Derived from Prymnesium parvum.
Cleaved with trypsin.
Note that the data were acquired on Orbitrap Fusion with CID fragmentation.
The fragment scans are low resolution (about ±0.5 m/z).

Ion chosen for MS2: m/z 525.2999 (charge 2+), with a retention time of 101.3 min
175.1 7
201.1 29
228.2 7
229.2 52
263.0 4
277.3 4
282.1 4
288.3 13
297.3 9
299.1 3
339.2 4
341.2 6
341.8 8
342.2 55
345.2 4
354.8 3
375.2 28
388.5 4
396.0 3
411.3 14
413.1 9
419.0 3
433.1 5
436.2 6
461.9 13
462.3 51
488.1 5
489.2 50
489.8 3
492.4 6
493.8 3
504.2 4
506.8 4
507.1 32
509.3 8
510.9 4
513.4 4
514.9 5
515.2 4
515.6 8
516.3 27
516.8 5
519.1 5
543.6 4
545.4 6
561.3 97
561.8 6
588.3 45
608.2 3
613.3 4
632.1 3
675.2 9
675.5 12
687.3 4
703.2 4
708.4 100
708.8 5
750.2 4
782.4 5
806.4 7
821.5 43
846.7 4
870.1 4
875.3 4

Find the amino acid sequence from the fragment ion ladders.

Precursor m/z = 525.2999, charge = 2+, neutral mass = 1048.585 Da.

The y-ion series, read from the C-terminus, with a start of 19.018 (water plus a proton):
y1 175.1: +156.1 = R
y2 288.3: +113.2 = L/I
y3 375.2: +86.9 = S
y4 462.3: +87.1 = S
y5 561.3: +99.0 = V
y6 708.4: +147.1 = F
y7 821.5: +113.1 = L/I
How far from the last y ion to MH+? 228.1 = tentatively D + L/I, or E + V, or M + P, or N + N, order unknown

Start at 1.007 (a proton) and follow the b series from the N-terminus:
b2 229.2: +228.2 = tentatively D + L/I, or E + V, or M + P, or N + N, order unknown
b3 342.2: +113.0 = L/I
b4 489.2: +147.0 = F
b5 588.3: +99.1 = V
b6 675.5: +87.2 = S
MH+ minus water minus the last b ion: 356.1 = a gap, not read here

So far the sequence reads (228.2 Da)LFVSSLR, with masses in place of the unread parts. Mass does not tell L from I, so L stands for either.

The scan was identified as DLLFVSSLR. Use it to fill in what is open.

The gap of 228.2 is DL, calculated 228.111.
Calculated mass 1048.592 Da; observed 1048.585 Da.

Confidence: 99%
Peak assignments: y_1+ 175.1 | a_2+ 201.1 | b_2+ 229.2 | y_2+ 288.3 | b_3+ 342.2 | y_3+ 375.2 | y_7++ 411.3 | y_4+ 462.3 | b_4+ 489.2 | p-H2O++ 516.3 | y_5+ 561.3 | b_5+ 588.3 | b_6+ 675.5 | y_6+ 708.4 | y_7+ 821.5